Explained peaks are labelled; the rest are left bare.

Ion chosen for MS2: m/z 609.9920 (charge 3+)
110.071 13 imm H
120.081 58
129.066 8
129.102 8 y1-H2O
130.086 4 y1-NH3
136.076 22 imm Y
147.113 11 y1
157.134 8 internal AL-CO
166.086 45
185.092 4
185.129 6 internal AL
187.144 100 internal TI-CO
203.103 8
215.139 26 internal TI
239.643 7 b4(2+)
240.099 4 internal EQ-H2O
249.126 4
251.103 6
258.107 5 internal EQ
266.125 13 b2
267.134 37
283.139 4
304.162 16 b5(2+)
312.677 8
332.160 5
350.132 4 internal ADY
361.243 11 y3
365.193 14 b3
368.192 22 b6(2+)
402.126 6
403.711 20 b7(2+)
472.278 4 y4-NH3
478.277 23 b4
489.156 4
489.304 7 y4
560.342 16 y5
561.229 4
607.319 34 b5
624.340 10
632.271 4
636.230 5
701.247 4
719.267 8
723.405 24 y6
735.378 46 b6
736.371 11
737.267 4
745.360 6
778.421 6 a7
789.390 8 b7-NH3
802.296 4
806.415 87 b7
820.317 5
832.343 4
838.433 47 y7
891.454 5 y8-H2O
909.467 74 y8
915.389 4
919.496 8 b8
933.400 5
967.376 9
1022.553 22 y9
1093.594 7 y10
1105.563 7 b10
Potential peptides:
#1 HQVLEQALADYAQTIK, probability 0.99
Formula: C81H130N22O26
Theoretical neutral mass: 1826.9527 Da
Intensity explained: 72%
Bonds covered: 13 of 15
From protein: Spectrin beta chain (Sptbn2, Q68FG2)
Location: 1630-1645
Precursor neutral mass: 1826.954 Da

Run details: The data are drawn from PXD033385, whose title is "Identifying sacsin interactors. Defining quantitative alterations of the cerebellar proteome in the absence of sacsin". Species listed for the study: Homo sapiens and Mus musculus. The sample: strain: C57BL/6; material: cerebellum; genotype: Sacs knockout; extract: whole tissue lysate (8 M urea); method: Orbitrap Exploris 480. Digest: trypsin. Tandem mass spectra were obtained by HCD.